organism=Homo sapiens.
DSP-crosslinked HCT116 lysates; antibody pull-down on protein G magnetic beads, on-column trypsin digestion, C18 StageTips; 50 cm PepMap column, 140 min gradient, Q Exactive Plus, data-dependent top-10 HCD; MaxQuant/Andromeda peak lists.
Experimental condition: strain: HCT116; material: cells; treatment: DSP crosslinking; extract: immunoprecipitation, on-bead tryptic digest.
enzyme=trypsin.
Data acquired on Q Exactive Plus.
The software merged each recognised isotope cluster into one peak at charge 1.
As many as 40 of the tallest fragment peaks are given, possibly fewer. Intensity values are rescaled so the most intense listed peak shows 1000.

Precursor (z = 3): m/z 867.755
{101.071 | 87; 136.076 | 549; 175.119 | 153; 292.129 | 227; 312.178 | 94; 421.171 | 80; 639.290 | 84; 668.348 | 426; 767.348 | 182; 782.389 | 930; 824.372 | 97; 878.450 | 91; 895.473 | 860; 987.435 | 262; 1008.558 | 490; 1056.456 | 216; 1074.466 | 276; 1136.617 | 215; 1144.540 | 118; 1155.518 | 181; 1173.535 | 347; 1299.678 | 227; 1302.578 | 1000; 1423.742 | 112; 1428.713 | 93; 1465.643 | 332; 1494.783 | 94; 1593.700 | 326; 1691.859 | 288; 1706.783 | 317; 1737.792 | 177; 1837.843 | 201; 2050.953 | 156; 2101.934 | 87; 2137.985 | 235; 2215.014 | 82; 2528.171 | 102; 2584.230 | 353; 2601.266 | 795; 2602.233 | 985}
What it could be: {"C(+39.99)ERPLQGYSVEYQLLNGGELHR": 0.70}
Observed mass: 2600.243 Da
Peaks accounted for:
| m/z | ion |
|---|---|
| 101.071 | imm Q |
| 136.076 | imm Y |
| 175.119 | y1 |
| 292.129 | internal YQ |
| 312.178 | y2 |
| 421.171 | internal EYQ |
| 639.290 | b5 |
| 668.348 | y6 |
| 767.348 | b6 |
| 782.389 | y7 |
| 824.372 | b7 |
| 878.450 | y8-17 |
| 895.473 | y8 |
| 987.435 | b8 |
| 1008.558 | y9 |
| 1056.456 | b9-18 |
| 1074.466 | b9 |
| 1136.617 | y10 |
| 1155.518 | b10-18 |
| 1173.535 | b10 |
| 1299.678 | y11 |
| 1302.578 | b11 |
| 1428.713 | y12 |
| 1465.643 | b12 |
| 1593.700 | b13 |
| 1706.783 | b14 |
| 2601.266 | parent |